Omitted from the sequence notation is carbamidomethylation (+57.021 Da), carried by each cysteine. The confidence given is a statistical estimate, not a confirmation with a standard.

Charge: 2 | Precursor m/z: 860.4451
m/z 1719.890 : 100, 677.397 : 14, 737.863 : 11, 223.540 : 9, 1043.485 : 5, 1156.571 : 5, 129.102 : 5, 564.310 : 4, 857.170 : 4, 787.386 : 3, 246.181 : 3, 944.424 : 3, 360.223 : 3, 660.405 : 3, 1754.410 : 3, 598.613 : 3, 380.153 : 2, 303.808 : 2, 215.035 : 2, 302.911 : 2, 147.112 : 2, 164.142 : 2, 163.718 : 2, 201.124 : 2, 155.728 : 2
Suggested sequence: ESDRYHGVVLGFNVK (prob. 90%)
Share of listed intensity explained: 30%; Backbone bonds with an ion: 6 of 14; From protein: Probable translation initiation factor IF-2 (aIF-2, A0A060HQ01); Taxon: Nitrososphaera viennensis; Residues whose order the peaks leave open: E1-V8, G11-F12
Fragment ions: [(677.397, "y6"), (737.863, "b13++"), (1043.485, "b9"), (1156.571, "b10"), (129.102, "y1-H2O"), (564.310, "y5"), (787.386, "b14++"), (246.181, "y2"), (944.424, "b8"), (360.223, "y3"), (147.112, "y1")]

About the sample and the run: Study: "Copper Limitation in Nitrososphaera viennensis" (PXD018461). Organism of origin: Nitrososphaera viennensis EN76. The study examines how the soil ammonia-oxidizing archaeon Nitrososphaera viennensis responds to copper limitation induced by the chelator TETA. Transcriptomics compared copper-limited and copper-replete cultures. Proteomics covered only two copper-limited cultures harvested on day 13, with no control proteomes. Conditions of this sample: strain: EN76; material: cells; treatment: copper limitation (TETA chelator); time: 13 days; extract: TRIzol protein extract. Digestion: trypsin. The instrument was Q Exactive Plus. Note that fragments of known charge are reported as if singly charged.